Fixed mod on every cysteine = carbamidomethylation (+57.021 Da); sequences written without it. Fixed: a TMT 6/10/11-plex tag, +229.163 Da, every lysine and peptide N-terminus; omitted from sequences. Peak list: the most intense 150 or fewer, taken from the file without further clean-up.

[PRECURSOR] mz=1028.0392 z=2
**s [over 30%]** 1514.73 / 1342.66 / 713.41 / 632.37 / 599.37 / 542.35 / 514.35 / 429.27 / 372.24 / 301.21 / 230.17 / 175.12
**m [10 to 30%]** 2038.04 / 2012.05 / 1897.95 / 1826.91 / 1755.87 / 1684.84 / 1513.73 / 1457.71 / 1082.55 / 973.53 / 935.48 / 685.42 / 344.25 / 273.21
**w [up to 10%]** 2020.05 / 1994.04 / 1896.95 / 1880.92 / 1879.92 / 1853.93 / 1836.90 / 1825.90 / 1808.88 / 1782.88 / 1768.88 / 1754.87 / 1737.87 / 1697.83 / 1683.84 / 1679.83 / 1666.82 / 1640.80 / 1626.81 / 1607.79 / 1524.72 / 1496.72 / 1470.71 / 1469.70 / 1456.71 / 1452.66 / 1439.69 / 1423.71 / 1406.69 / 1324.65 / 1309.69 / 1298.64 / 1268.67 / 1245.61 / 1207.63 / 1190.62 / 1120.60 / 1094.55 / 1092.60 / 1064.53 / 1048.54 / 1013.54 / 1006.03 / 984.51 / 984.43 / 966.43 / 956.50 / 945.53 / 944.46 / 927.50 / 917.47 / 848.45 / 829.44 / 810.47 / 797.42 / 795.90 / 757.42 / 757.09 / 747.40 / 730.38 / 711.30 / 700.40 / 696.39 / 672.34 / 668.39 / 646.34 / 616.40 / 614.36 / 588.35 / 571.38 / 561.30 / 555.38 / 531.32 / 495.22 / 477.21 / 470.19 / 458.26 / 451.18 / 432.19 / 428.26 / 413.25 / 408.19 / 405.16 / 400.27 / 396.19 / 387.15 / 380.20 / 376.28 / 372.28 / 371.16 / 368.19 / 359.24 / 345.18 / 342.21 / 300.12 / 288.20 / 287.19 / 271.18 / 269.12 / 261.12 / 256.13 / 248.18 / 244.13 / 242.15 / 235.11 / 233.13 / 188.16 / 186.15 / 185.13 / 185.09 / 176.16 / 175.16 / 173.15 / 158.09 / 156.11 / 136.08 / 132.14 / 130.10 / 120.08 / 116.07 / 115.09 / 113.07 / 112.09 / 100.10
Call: AAGIGNPYFSTDTTAALR
Probability correct: 0.99
Molecular formula: C88[13C]4H144N23[15N]O29; Theoretical neutral mass: 2054.0636 Da; Precursor mass error: +0.1 ppm; Protein: Uridylate kinase (pyrH, P65935); Location: 133-150; Peptide ends: one end was not made by the enzyme
Identified fragments: y1 +R = 175.12 | y2 +L = 288.20 | y3 +A = 359.24 | y5 +TA = 531.32 | y6 +T = 632.37 | y7 +D = 747.40 | y8 +T = 848.45 | y9 +S = 935.48 | y10 +F = 1082.55 | y11 +Y = 1245.61 | y12 +P = 1342.66 | y13 +N = 1456.71 | y14 +G = 1513.73 | y15 +I = 1626.81 | y16 +G = 1683.84 | y17 +A = 1754.87 | b1 +A = 301.21 | b2 +A = 372.24 | b3 +G = 429.27 | b4 +I = 542.35 | b5 +G = 599.37 | b6 +N = 713.41 | b7 +P = 810.47 | b8 +Y = 973.53 | b9 +F = 1120.60 | b10 +S = 1207.63 | b12 +TD = 1423.71 | y1-NH3 = 158.09 | y2-NH3 = 271.18 | y3-NH3 = 342.21 | y4-NH3 = 413.25 | y6-H2O = 614.36 | y7-NH3 = 730.38 | y9-H2O = 917.47 | y10-H2O = 1064.53 | y12-H2O = 1324.65 | y13-NH3 = 1439.69 | y16-NH3 = 1666.82 | b6-NH3 = 696.39 | b8-NH3 = 956.50 | b12-NH3 = 1406.69 | b14-H2O = 1607.79 | a1 = 273.21 | a2 = 344.25 | a4 = 514.35 | a5 = 571.38 | a6 = 685.42 | a8 = 945.53 | a9 = 1092.60 | internal AL = 185.13 | internal PY-CO = 233.13 | internal FS = 235.11 | internal AGI = 242.15 | internal TAA = 244.13 | internal PY = 261.12 | internal GNP = 269.12 | internal TTAA = 345.18 | internal STDT = 405.16 | internal PYF = 408.19 | internal GNPY = 432.19 | internal FSTD = 451.18 | internal PYFS = 495.22 | internal PYFSTD = 711.30 | immonium R-NH3 = 112.09 | immonium F = 120.08 | immonium Y = 136.08 | intact tag = 230.17

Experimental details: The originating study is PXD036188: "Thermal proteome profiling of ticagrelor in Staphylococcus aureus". The origin of the sample is Staphylococcus aureus. Conditions of this sample: tmt mix: ticagrelor doses and temperatures (2D thermal proteome profiling). Proteolysis was carried out with trypsin. MS/MS acquired on Q Exactive.